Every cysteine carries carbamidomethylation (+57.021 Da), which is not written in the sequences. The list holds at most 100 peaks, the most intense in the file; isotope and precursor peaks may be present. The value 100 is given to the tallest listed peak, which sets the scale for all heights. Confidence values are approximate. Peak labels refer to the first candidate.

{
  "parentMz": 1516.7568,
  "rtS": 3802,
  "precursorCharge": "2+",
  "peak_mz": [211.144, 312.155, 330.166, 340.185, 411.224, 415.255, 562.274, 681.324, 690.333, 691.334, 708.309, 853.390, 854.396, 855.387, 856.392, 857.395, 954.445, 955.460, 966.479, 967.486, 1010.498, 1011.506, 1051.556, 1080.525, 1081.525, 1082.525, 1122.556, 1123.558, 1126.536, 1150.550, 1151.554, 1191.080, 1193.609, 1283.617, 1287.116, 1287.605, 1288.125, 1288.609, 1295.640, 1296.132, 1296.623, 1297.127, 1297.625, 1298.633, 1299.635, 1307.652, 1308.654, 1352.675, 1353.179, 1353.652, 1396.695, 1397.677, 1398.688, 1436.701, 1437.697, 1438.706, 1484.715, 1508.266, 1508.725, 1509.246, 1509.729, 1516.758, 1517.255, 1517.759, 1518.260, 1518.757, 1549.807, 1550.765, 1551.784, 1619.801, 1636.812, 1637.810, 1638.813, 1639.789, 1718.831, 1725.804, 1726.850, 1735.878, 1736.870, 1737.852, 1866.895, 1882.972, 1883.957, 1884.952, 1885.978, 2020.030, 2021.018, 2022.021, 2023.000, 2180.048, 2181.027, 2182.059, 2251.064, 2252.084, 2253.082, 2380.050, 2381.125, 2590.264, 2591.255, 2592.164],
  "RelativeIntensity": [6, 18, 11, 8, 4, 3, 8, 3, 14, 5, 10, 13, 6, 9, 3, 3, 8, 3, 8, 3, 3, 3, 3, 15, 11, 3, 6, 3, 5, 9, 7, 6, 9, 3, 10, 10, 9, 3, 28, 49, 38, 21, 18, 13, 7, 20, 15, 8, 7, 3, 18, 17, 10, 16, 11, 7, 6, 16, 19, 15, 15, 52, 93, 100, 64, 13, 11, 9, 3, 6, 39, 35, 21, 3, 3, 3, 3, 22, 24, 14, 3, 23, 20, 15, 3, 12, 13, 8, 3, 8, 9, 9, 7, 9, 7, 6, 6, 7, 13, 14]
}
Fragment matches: 211.144: internal IP, 312.155: b3-H2O, 330.166: b3, 340.185: internal EIP, 411.224: internal PIEA, 562.274: y4, 690.333: y5, 691.334: y5 13C, 708.309: internal PIEACH, 853.390: y6, 854.396: y6 13C, 966.479: y7, 967.486: y7 13C, 1010.498: y16^2, 1080.525: y8, 1081.525: y8 13C, 1082.525: y8 13C2, 1122.556: a10, 1123.558: a10 13C, 1150.550: b10, 1151.554: b10 13C, 1193.609: y9, 1287.116: y21-NH3^2, 1295.640: y21^2, 1296.132: y21^2 13C, 1296.623: y21^2 13C2, 1297.127: y21^2 13C3, 1307.652: y10, 1308.654: y10 13C, 1396.695: b12, 1436.701: y11, 1437.697: y11 13C, 1438.706: y11 13C2, 1508.266: precursor-NH3^2, 1516.758: precursor^2, 1517.255: precursor^2 13C, 1517.759: precursor^2 13C2, 1518.260: precursor^2 13C3, 1549.807: y12, 1619.801: y13-NH3, 1636.812: y13, 1637.810: y13 13C, 1638.813: y13 13C2, 1718.831: y14-NH3, 1735.878: y14, 1736.870: y14 13C, 1882.972: y15, 2020.030: y16, 2021.018: y16 13C, 2022.021: y16 13C2, 2180.048: y17, 2251.064: y18, 2252.084: y18 13C, 2253.082: y18 13C2, 2590.264: y21, 2591.255: y21 13C
Candidates, best first:
  LSEIPIEACHFVSLENLNLYQNCIR | firm
Precursor error: +3.1 ppm; Backbone bonds with an ion: 17 of 24; Species: Homo sapiens; Observed mass: 3031.499 Da

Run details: The sample originates from Homo sapiens. Sample details: strain: HEK293T; material: cells; treatment: paclitaxel (mitotic arrest); time: mitosis; medium: DMEM with 10% fetal bovine serum; extract: anti-FLAG immunoprecipitation, in-gel digest. The peptides result from digestion with trypsin. Note that the data were acquired on Q Exactive HF with HCD fragmentation.